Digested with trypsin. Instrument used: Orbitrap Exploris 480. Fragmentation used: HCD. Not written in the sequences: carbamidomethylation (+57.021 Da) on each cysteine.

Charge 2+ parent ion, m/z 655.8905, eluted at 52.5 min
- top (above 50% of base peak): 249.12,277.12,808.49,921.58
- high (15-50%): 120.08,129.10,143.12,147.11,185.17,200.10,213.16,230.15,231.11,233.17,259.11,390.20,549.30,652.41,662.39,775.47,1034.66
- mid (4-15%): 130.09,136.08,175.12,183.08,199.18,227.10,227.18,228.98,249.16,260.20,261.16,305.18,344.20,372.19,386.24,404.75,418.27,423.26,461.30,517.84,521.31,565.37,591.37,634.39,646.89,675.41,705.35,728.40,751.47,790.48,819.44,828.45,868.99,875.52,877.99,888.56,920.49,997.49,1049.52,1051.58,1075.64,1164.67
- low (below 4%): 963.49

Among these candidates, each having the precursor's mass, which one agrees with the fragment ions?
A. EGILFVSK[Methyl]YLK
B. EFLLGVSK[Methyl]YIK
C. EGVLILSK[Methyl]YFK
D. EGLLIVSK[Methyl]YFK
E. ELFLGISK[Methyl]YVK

Select B (EFLLGVSK[Methyl]YIK).

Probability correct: 90%
Annotated peaks: 120.08 [imm. F], 129.10 [y1-H2O], 130.09 [y1-NH3], 136.08 [imm. Y], 147.11 [y1], 199.18 [int(LL-CO)], 227.18 [int(LL)], 230.15 [int(SK[Methyl])], 233.17 [int(FL-CO)], 249.12 [a2], 259.11 [b2-H2O], 260.20 [y2], 261.16 [int(FL)], 277.12 [b2], 372.19 [b3-H2O], 390.20 [b3], 404.75 [y7(2+)], 423.26 [y3], 461.30 [y8(2+)], 517.84 [y9(2+)], 565.37 [y4], 591.37 [y10(2+)], 634.39 [y5-H2O], 646.89 [p-H2O(2+)], 652.41 [y5], 728.40 [b7-H2O], 751.47 [y6], 790.48 [y7-H2O], 808.49 [y7], 921.58 [y8], 1034.66 [y9], 1051.58 [b9], 1164.67 [b10]